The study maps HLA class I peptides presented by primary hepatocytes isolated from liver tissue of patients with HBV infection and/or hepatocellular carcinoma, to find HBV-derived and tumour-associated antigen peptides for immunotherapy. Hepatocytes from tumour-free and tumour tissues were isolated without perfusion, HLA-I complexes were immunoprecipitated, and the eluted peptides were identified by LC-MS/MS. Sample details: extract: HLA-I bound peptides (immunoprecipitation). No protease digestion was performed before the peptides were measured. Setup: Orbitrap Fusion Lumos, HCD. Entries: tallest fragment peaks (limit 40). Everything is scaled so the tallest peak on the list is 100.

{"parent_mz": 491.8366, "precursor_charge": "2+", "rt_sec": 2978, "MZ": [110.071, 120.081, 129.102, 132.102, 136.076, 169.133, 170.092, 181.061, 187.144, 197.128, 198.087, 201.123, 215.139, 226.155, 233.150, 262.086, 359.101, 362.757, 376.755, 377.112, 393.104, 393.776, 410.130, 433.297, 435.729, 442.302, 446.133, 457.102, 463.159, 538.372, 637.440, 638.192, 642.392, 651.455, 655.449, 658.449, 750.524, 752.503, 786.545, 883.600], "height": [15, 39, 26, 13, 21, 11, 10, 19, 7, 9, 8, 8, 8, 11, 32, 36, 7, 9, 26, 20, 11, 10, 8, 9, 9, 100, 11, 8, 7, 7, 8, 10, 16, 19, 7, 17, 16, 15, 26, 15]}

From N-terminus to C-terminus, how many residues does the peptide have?
Length: 9 residues.

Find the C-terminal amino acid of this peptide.
It is leucine or isoleucine (L/I).

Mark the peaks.
- y1+, 132.102
- y2+, 233.150
- y6+, 658.449
- y7+, 786.545
- y7++, 393.776
- y8+, 883.600
- y8++, 442.302
- b2+, 197.128
- b6+, 637.440
- b7+, 750.524
- y2-H2O+, 215.139
- y8-H2O++, 433.297
- a2+, 169.133
- internal PK, 226.155
- internal PKAKI, 538.372
- internal PKAKII, 651.455

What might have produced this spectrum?
VPKAKIITI, probability 99%

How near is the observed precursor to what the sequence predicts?
The calculated m/z is 491.8366, so the error is 0.0 ppm.